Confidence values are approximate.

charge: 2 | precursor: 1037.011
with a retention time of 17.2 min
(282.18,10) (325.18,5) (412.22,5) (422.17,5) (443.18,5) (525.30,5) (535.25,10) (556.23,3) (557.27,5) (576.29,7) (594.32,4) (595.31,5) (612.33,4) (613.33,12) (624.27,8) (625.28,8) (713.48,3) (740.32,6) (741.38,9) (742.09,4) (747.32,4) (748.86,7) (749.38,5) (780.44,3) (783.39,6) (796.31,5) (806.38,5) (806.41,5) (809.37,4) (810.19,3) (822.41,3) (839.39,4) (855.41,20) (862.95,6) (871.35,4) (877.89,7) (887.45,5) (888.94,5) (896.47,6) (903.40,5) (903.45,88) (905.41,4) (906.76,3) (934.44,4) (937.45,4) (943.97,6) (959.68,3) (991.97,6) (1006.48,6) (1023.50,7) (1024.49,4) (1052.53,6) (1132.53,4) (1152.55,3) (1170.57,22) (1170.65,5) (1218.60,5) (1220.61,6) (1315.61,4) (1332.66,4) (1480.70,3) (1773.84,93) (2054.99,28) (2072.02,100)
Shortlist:
1) VSLPQSENPAFPGTLIC(cam)DK [firm]
Monoisotopic mass: 2072.0248 Da
Matched intensity: 49%
Bond coverage: 12 of 18
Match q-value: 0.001
Measured neutral mass: 2072.007 Da
Order taken from the database: V1-S2, P4-Q5, P9-A10, T14-L15, C17-K19
Annotated peaks: 422.17 [y3 +C(cam)DK], 535.25 [y4 +I], 749.38 [y6 +TL], 806.41 [y7 +G], 903.45 [y8 +P], 1218.60 [y11 +PAF], 1332.66 [y12 +N], 1773.84 [y16], 943.97 [y17^2+ +L], 525.30 [b5], 612.33 [b6 +S], 741.38 [b7 +E], 855.41 [b8 +N], 1023.50 [b10 +PA], 1170.57 [b11 +F], 1315.61 [y12-NH3], 282.18 [b3-H2O], 594.32 [b6-H2O], 595.31 [b6-NH3], 1006.48 [b10-NH3], 1152.55 [b11-H2O]

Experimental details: In terms of species, the sample is from Mus musculus. The sample: material: zona pellucida from MII oocytes. The digesting enzyme was trypsin.